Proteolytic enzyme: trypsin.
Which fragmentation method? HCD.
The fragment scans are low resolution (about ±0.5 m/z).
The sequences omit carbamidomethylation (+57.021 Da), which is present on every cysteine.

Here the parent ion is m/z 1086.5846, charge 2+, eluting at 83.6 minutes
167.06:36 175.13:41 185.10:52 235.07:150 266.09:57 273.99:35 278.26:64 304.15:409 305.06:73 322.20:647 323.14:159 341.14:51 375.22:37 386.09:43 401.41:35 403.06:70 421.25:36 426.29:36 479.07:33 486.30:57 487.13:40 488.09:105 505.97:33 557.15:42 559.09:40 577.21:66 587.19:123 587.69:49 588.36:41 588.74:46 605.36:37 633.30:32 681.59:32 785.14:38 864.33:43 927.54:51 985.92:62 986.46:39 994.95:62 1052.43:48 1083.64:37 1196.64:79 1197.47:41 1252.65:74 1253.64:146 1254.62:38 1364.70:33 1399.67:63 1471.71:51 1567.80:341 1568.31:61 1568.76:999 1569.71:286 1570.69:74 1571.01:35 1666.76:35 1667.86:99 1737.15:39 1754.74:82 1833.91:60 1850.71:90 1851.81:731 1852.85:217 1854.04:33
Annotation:
ion	m/z
b(3)	322.20
b(3)-H2O	304.15
y(15)	1567.80
b(6)-H2O	587.19
b(5)-H2O	488.09
y(12)	1252.65
y(13)	1399.67
y(18)-NH3	1833.91
y(4)	486.30
b(2)	185.10
y(1)	175.13
b(6)	605.36
b(2)-H2O	167.06
y(16)	1666.76
y(5)	633.30
Likeliest peptide: ALHPSVPAFGGSSFLAFPTLR
Confidence in the match: 0.90
PTMs: none | Calculated monoisotopic mass: 2171.1528 Da | Precursor mass error: +0.9 ppm | Explained intensity: 31% | Backbone bonds with an ion: 9 of 20 | Measured neutral mass: 2171.155 Da | Order not fixed by the main ion series: A1-L2, P4-S5, P7-A8, G10-A16, P18-L20